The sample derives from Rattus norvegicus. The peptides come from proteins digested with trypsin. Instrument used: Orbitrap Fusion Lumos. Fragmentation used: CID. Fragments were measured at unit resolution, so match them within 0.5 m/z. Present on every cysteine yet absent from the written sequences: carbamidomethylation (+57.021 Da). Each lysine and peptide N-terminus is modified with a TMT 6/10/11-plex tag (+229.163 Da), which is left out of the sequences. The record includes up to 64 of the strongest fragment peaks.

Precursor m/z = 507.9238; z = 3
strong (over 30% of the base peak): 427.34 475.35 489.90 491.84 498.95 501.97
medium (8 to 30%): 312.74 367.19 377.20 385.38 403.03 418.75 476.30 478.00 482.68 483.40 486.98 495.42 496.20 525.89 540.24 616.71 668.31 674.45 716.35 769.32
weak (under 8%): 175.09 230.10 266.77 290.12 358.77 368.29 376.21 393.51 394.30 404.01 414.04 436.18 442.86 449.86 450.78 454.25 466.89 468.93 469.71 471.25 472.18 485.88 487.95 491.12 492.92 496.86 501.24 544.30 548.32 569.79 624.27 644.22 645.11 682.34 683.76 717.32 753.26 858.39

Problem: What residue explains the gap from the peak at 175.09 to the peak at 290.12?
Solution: Difference 115.03, in line with aspartate (D) (residue mass 115.03).

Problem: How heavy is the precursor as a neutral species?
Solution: The expression (m/z − 1.00728) × 3 evaluates to 1520.750 Da.

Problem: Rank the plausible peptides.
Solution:
1. HQEETQLHDR [firm, 99%]

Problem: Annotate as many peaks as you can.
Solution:
m/z 501.97: parent-H2O³⁺
m/z 491.84: b6²⁺
m/z 427.34: y3 or b5²⁺
m/z 377.20: b4²⁺
m/z 674.45: b9²⁺
m/z 540.24: y4
m/z 482.68: b6-H2O²⁺
m/z 418.75: b5-H2O²⁺
m/z 668.31: y5
m/z 385.38: y6²⁺
m/z 769.32: y6
m/z 312.74: b3²⁺
m/z 367.19: b1
m/z 616.71: b8²⁺
m/z 624.27: b3
m/z 753.26: b4
m/z 548.32: b7²⁺
m/z 175.09: y1
m/z 290.12: y2

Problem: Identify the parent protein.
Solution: Uncharacterized protein RGD1309263_predicted (Tmco6, A6J328), residues 473 to 482.

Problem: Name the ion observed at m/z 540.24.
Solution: The signal at m/z 540.24 is annotated y4: the last 4 residues (LHDR), charge 1+.

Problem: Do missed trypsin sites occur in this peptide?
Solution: It has none.